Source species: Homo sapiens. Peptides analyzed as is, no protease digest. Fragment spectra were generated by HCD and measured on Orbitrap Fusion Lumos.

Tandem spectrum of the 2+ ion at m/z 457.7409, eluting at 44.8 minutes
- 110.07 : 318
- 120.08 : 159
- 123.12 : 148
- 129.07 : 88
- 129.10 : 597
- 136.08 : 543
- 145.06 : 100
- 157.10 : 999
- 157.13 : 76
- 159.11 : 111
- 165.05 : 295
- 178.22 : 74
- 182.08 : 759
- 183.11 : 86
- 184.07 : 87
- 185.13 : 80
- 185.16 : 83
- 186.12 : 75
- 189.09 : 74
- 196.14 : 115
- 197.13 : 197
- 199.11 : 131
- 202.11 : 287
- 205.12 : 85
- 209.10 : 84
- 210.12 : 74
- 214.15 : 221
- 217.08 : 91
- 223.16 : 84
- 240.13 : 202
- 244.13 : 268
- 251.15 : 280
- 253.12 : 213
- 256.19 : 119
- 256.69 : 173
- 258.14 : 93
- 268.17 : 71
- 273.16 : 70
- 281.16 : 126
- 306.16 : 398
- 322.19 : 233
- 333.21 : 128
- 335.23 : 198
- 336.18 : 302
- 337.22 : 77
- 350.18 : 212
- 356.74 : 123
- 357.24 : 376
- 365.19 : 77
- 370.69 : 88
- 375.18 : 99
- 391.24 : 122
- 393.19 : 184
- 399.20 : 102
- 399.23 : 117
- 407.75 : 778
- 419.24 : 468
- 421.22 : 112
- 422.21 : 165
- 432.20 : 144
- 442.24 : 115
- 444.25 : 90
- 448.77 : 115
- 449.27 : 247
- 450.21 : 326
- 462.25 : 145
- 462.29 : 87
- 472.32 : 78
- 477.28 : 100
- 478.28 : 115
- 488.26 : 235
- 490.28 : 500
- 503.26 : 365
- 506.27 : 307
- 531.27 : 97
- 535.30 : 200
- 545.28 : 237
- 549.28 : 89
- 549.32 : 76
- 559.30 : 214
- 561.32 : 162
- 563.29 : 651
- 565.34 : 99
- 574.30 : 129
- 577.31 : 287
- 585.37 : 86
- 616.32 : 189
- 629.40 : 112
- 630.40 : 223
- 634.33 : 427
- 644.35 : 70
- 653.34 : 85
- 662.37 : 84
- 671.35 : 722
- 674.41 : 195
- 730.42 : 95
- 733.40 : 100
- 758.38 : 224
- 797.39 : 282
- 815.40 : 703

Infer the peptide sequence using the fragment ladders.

The 2+ precursor ion, m/z 457.7409, has neutral mass 913.467 Da.

Reading the y ions from the C-terminus, with water plus a proton (19.018) as the start:
y1 182.08: +163.06 = Y
y2 253.12: +71.04 = A
y4 503.26: +250.14 = a mass that would fit H + L/I
y5 574.30: +71.04 = A
y6 671.35: +97.05 = P
y7 758.38: +87.03 = S
y8 815.40: +57.02 = G
Last y ion to whole peptide (MH+): 99.07 = V

The b series goes from the N-terminus, and its starting value is a proton (1.007):
b(n) 157.10: +156.09 = a mass that would fit R, or G + V
b(n) 244.13: +87.03 = S
b(n) 549.28: +305.15 = a gap that this step does not resolve
b(n) 662.37: +113.09 = L/I
b(n) 733.40: +71.03 = A
How far from the last b ion to MH+ minus water? 163.06 = Y

The complement of y 503.26 lies 137.06 from b 549.28: H

For the matched peptide, VGSPAHLAY, the calculated mass is 913.466 Da. The steps do not tell L from I, so the letters chosen there are not shown by the ladders.

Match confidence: 0.99
Explained peaks:
110.07 → H immonium
129.10 → a2
136.08 → Y immonium
157.10 → b2
182.08 → y1
244.13 → b3
253.12 → y2
306.16 → internal PAH
322.19 → internal AHL
336.18 → y6^2+
370.69 → y7-H2O^2+
393.19 → internal SPAH
399.20 → y8-H2O^2+
419.24 → internal PAHL
490.28 → internal PAHLA
503.26 → y4
531.27 → b6-H2O
549.28 → b6
574.30 → y5
644.35 → b7-H2O
662.37 → b7
671.35 → y6
733.40 → b8
758.38 → y7
797.39 → y8-H2O
815.40 → y8